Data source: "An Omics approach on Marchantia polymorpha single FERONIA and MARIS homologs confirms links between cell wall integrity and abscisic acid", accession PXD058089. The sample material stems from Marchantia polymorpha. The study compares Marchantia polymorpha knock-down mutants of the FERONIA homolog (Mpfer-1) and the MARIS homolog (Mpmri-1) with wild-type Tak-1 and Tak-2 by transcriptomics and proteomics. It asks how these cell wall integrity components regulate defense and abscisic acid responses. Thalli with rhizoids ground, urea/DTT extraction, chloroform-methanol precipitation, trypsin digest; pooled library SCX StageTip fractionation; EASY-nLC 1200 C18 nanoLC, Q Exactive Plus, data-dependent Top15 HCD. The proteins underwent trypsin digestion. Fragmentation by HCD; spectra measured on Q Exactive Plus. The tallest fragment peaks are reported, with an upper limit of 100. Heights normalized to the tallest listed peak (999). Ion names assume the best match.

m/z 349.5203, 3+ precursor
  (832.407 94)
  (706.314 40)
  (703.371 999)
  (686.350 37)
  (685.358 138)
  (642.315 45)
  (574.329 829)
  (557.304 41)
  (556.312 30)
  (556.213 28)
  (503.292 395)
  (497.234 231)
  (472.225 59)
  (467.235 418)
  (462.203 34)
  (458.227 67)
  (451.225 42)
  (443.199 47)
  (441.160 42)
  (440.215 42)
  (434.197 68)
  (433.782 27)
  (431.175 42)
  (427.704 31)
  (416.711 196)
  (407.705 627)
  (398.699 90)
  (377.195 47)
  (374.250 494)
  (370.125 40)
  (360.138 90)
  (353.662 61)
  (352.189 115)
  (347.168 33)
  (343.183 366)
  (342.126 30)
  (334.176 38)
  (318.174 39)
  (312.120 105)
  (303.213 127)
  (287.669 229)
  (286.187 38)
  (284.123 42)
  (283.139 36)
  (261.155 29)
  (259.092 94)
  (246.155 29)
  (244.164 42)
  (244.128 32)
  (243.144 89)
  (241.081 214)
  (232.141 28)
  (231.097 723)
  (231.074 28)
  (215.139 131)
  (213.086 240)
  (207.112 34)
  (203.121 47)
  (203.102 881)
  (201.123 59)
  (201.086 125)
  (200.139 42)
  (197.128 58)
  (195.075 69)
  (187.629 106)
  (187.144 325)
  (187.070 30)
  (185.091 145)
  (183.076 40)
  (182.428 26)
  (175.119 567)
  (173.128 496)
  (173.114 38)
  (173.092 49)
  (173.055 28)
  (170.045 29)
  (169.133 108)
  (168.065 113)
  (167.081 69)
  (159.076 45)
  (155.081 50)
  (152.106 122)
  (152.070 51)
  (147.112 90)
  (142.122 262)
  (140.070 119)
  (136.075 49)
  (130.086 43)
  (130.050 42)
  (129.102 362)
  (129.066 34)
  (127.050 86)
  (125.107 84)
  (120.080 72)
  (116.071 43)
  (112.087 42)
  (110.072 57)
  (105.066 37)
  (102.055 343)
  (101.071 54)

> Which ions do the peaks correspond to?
{"y(6)": 703.37, "internal TE-CO": 203.10, "y(5)": 574.33, "internal TE": 231.10, "y(7)-H2O++": 407.71, "y(1)": 175.12, "y(3)": 374.25, "y(8)++": 467.24, "y(4)": 503.29, "y(6)-H2O++": 343.18, "imm E": 102.06, "a(2)": 187.14, "internal TE-H2O": 213.09, "y(5)++": 287.67, "internal EE-H2O": 241.08, "y(7)++": 416.71, "y(6)-H2O": 685.36, "b(2)": 215.14, "y(2)": 303.21, "internal EA": 201.09, "y(6)++": 352.19, "y(3)++": 187.63, "internal EE": 259.09, "y(7)": 832.41, "internal TEE": 360.14, "y(4)-H2O++": 243.14, "y(8)-H2O++": 458.23, "b(2)-H2O": 197.13, "internal EA-CO": 173.09, "internal AK": 200.14, "imm R-NH3": 112.09, "internal TEEA": 431.18, "y(5)-NH3": 557.30, "internal EA-H2O": 183.08, "y(2)-NH3": 286.19, "y(6)-NH3": 686.35, "internal TEE-H2O": 342.13}

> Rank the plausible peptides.
LTEEAEAKR
ID confidence: 0.99

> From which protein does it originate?
Eukaryotic translation initiation factor 3 subunit A (Mp_4g02610, A0AAF6B5K3), residues 599 to 607; number of other genes with the same peptide: 1.

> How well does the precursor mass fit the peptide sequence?
Error in ppm: -1.3 (calculated m/z 349.5207).